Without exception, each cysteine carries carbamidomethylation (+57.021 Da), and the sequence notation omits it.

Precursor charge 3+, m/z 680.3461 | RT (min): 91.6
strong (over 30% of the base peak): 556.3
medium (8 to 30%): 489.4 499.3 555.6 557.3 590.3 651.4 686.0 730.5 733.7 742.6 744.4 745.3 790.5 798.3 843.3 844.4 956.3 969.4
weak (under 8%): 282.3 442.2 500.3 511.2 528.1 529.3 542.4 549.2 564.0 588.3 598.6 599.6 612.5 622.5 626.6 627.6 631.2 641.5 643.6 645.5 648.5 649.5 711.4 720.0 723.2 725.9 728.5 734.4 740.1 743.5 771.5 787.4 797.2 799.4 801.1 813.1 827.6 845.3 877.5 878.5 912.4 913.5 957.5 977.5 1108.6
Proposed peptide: SQHYDLVLNGNEIGGGSIR[+10.0083], probability 99%
Theoretical neutral mass: 2038.0107 Da
Precursor mass error: +2.8 ppm
Cleavages seen: 10 of 18
Protein match: Aspartate--tRNA ligase, mitochondrial (DARS2, Q6PI48)
Position in protein: 524-542
Neutral mass: 2038.016 Da
Marked peaks: 442.2 -> y4 | 499.3 -> y5 | 556.3 -> y6 | 798.3 -> y8 | 969.4 -> y10 | 542.4 -> y11^2+ | 648.5 -> y13^2+ | 631.2 -> b5 | 744.4 -> b6 | 843.3 -> b7 | 956.3 -> b8 | 686.0 -> b12^2+ | 742.6 -> b13^2+ | 790.5 -> b15-H2O^2+ | 555.6 -> b10-H2O^2+ or b10-NH3^2+ | 651.4 -> y7-H2O or y18^3+ | 733.7 -> b13-H2O^2+ or b13-NH3^2+ | 500.3 -> y5 isotope | 557.3 -> y6 isotope | 844.4 -> b7 isotope | 957.5 -> b8 isotope

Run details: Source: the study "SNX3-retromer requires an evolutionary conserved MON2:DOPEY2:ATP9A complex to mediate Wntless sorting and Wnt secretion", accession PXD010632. Taxonomy: Homo sapiens. Recorded for this sample: strain: RPE-1; material: cell lysate; extract: GFP nanotrap immunoprecipitation; silac channels: GFP (light), GFP-SNX3 (medium), GFP-SNX12 (heavy). Protein digestion was performed with trypsin. The measurements used LTQ Orbitrap Velos as the mass spectrometer and CID for fragmentation. Fragments were measured at unit resolution, so match them within 0.5 m/z.